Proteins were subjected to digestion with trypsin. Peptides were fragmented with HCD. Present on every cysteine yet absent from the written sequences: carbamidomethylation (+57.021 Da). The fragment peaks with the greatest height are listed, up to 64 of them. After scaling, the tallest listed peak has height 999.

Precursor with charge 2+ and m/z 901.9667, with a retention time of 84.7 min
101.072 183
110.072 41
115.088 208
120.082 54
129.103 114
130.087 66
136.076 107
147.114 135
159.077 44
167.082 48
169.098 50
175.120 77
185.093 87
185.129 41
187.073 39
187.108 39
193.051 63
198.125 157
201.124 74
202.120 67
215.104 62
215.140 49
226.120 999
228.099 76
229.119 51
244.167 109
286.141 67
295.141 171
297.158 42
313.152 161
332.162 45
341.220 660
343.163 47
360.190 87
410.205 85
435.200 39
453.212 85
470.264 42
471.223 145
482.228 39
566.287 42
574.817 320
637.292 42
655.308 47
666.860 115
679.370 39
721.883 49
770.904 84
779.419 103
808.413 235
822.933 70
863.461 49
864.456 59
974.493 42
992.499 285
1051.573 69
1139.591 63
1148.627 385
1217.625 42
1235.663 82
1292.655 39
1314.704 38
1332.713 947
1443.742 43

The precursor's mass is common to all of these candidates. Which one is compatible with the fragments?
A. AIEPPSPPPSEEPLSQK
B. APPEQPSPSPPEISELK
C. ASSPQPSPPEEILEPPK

C: ASSPQPSPPEEILEPPK. The matched b and y ions number 2 for A, 2 for B and 16 for C.

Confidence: almost certain
Assignments:
147.114  y1+ +K
244.167  y2+ +P
341.220  y3+ +P
470.264  y4+ +E
1051.573  y9+
1148.627  y10+ +P
574.817  y10++
1235.663  y11+ +S
1332.713  y12+ +P
666.860  y12++
779.419  y14++ +PQ
822.933  y15++ +S
159.077  b2+ +AS
343.163  b4+ +SP
471.223  b5+ +Q
655.308  b7+ +PS
129.103  y1-H2O+
130.087  y1-NH3+
1314.704  y12-H2O+
1443.742  y13-NH3+
721.883  y13-H2O++
770.904  y14-NH3++
228.099  b3-H2O+
453.212  b5-H2O+
637.292  b7-H2O+
167.082  int. SP-H2O
185.093  int. SP
198.125  int. PQ-CO
226.120  int. PQ
295.141  int. SPQ-H2O
313.152  int. SPQ
410.205  int. SPQP
566.287  int. PPEEI
679.370  int. PPEEIL
101.072  imm Q